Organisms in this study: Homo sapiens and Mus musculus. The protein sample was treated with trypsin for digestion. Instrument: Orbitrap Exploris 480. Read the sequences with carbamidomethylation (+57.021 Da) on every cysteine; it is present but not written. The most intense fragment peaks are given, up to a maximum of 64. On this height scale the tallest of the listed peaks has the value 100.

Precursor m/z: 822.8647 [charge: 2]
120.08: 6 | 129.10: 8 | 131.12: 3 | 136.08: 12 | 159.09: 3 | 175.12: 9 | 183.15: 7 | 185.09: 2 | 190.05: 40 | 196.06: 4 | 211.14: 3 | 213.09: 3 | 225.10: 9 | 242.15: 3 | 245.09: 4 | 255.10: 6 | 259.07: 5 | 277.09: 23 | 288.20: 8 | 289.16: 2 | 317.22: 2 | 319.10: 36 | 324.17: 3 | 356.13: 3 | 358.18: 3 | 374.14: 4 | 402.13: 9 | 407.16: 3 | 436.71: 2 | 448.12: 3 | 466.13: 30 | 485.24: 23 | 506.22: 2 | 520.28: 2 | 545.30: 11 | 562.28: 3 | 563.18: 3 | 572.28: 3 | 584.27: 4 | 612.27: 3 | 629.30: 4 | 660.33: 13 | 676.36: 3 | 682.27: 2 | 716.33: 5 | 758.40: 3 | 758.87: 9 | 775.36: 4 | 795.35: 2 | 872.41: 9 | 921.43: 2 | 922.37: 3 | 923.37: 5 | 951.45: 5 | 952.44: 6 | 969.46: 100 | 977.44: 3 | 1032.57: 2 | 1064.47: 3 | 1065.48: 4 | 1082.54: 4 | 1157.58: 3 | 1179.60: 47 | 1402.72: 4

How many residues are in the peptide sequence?
The peptide is 13 residues long.

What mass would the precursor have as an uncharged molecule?
1643.715 Da, obtained as 2 × (m/z − 1.00728).

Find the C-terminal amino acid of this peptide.
Arginine [R].

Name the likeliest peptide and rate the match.
[Acetyl]-M[Oxidation]EM[Oxidation]PLPPDDQELR
Match probability: 0.99

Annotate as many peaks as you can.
{"y1": 175.12, "int PL-28": 183.15, "int PD-28": 185.09, "b1": 190.05, "int PL": 211.14, "int PD": 213.09, "int M[Oxidation]P": 245.09, "b2-64": 255.10, "int EM[Oxidation]-18": 259.07, "int EM[Oxidation]": 277.09, "y2": 288.20, "b2": 319.10, "int EM[Oxidation]P-18": 356.13, "int M[Oxidation]PL": 358.18, "int EM[Oxidation]P": 374.14, "b3-64": 402.13, "y7^2": 436.71, "b3-18": 448.12, "b3": 466.13, "y8^2": 485.24, "y4": 545.30, "b4": 563.18, "b5-64": 612.27, "y5": 660.33, "int PPDDQE": 682.27, "y6": 775.36, "y7": 872.41, "y8-18": 951.45, "y8-17": 952.44, "y8": 969.46, "y9": 1082.54, "y10": 1179.60}

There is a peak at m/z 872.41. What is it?
The peak at m/z 872.41 belongs to y7, i.e. the last 7 residues (PDDQELR), charge 1+.